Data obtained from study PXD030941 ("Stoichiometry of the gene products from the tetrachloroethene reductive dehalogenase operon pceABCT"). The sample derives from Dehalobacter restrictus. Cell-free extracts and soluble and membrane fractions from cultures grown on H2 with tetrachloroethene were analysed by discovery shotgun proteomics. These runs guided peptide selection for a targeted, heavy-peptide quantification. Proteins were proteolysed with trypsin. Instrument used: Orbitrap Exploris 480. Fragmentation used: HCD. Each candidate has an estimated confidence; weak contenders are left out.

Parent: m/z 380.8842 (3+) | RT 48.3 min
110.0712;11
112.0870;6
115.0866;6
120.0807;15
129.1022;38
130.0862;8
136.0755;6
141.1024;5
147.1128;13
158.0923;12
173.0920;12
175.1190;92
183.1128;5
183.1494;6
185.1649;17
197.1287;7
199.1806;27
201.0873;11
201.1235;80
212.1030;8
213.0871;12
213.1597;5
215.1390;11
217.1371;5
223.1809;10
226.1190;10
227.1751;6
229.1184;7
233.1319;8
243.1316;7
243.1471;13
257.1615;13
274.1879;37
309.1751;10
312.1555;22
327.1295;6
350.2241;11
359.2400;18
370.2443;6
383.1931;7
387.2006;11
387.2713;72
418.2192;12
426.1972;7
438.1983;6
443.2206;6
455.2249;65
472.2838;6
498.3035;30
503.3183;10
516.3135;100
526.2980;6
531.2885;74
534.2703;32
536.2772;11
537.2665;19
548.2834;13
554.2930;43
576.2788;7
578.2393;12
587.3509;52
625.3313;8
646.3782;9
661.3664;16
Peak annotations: 175.1190 -> y1 +R, 274.1879 -> y2 +V, 387.2713 -> y3 +L, 516.3135 -> y4 +E, 587.3509 -> y5 +A, 243.1471 -> b2 +KN, 455.2249 -> b4 +PD, 554.2930 -> b5 +V, 625.3313 -> b6 +A, 158.0923 -> y1-NH3, 257.1615 -> y2-NH3, 370.2443 -> y3-NH3, 498.3035 -> y4-H2O, 226.1190 -> b2-NH3, 438.1983 -> b4-NH3, 536.2772 -> b5-H2O, 537.2665 -> b5-NH3, 526.2980 -> a5, 173.0920 -> int AE-CO, 185.1649 -> int LV-CO, 201.0873 -> int AE, 212.1030 -> int NP, 213.0871 -> int PD, 213.1597 -> int LV, 215.1390 -> int EL-CO, 243.1316 -> int EL, 312.1555 -> int PDV, 327.1295 -> int NPD, 383.1931 -> int PDVA, 426.1972 -> int NPDV, 112.0870 -> immonium R-NH3
Putative peptide: KNPDVAELVR
P(correct): 99%
Modified residues: none
Molecular formula: C49H85N15O16
Intensity explained: 59%
Bond coverage: 7 of 9
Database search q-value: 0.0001
From protein: Argininosuccinate lyase (argH, A0A857DGD9)
Species: Dehalobacter restrictus